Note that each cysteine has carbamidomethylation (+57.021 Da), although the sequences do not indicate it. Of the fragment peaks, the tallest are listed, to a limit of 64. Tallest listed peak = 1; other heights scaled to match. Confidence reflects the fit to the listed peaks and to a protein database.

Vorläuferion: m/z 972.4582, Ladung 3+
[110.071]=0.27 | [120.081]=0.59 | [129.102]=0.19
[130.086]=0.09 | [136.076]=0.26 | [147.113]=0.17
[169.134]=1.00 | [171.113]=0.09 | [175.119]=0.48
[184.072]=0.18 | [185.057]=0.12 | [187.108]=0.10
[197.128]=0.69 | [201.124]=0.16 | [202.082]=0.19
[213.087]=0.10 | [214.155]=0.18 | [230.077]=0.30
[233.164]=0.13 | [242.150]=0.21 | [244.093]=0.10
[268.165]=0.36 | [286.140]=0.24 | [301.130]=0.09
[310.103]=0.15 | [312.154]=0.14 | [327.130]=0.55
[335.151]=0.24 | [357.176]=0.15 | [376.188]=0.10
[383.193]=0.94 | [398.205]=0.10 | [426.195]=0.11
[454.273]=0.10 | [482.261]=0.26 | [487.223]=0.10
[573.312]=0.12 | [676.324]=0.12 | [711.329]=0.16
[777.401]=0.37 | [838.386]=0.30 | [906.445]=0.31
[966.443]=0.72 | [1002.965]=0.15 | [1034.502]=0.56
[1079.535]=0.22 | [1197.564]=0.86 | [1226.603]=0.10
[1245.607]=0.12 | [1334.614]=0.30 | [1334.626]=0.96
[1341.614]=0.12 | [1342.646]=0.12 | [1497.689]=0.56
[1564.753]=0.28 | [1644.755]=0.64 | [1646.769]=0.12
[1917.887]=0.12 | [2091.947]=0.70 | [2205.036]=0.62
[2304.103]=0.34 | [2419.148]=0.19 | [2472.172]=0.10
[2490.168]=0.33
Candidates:
1) NDPVADVISSSSVFYHYQEGFNNAVR: 99%
Modified residues: none
Elemental formula: C129H187N35O43
Theoretical neutral mass: 2914.3522 Da
Precursor mass error: +0.2 ppm
Explained intensity: 76%
Bond coverage: 18 of 25
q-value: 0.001
Taxon: Spodoptera frugiperda
Measured neutral mass: 2914.353 Da
Order not fixed by the main ion series: N1-D2, S11-V13, G20-F21, N22-V25
Peak assignments:
[110.071]=0.27 "imm H" | [120.081]=0.59 "imm F" | [129.102]=0.19 "?"
[130.086]=0.09 "?" | [136.076]=0.26 "imm Y" | [147.113]=0.17 "?"
[169.134]=1.00 "internal PV-CO" | [171.113]=0.09 "internal VA" | [175.119]=0.48 "y1"
[184.072]=0.18 "?" | [185.057]=0.12 "?" | [187.108]=0.10 "internal SV"
[197.128]=0.69 "internal PV" | [201.124]=0.16 "internal IS" | [202.082]=0.19 "a2"
[213.087]=0.10 "internal DP" | [214.155]=0.18 "?" | [230.077]=0.30 "b2"
[233.164]=0.13 "?" | [242.150]=0.21 "?" | [244.093]=0.10 "?"
[268.165]=0.36 "internal PVA" | [286.140]=0.24 "internal VAD" | [301.130]=0.09 "internal YH"
[310.103]=0.15 "b3-NH3" | [312.154]=0.14 "internal DPV" | [327.130]=0.55 "b3"
[335.151]=0.24 "?" | [357.176]=0.15 "?" | [376.188]=0.10 "?"
[383.193]=0.94 "internal DPVA" | [398.205]=0.10 "a4" | [426.195]=0.11 "b4"
[454.273]=0.10 "?" | [482.261]=0.26 "internal PVADV" | [487.223]=0.10 "?"
[573.312]=0.12 "y5" | [676.324]=0.12 "?" | [711.329]=0.16 "b7"
[777.401]=0.37 "y7" | [838.386]=0.30 "?" | [906.445]=0.31 "y8"
[966.443]=0.72 "?" | [1002.965]=0.15 "y17^2+" | [1034.502]=0.56 "y9"
[1079.535]=0.22 "?" | [1197.564]=0.86 "y10" | [1226.603]=0.10 "?"
[1245.607]=0.12 "?" | [1334.614]=0.30 "?" | [1334.626]=0.96 "y11"
[1341.614]=0.12 "?" | [1342.646]=0.12 "?" | [1497.689]=0.56 "y12"
[1564.753]=0.28 "?" | [1644.755]=0.64 "y13" | [1646.769]=0.12 "?"
[1917.887]=0.12 "y16" | [2091.947]=0.70 "y18" | [2205.036]=0.62 "y19"
[2304.103]=0.34 "y20" | [2419.148]=0.19 "y21" | [2472.172]=0.10 "y22-H2O"
[2490.168]=0.33 "y22"

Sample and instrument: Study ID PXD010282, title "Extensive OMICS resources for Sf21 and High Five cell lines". Organisms in this study: Spodoptera frugiperda and Trichoplusia ni. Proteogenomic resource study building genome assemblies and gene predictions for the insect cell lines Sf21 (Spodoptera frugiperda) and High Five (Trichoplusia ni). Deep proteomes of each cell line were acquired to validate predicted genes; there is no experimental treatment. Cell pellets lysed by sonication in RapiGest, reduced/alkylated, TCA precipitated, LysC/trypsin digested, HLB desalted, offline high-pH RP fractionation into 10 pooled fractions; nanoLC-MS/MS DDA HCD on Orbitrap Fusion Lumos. The sample: strain: Sf21; material: cells; extract: tryptic peptides, high pH reversed-phase prefractionated; method: MaxQuant Andromeda peak list, HCD FTMS. Proteolytic enzyme: trypsin. Note that fragments of known charge are reported as if singly charged.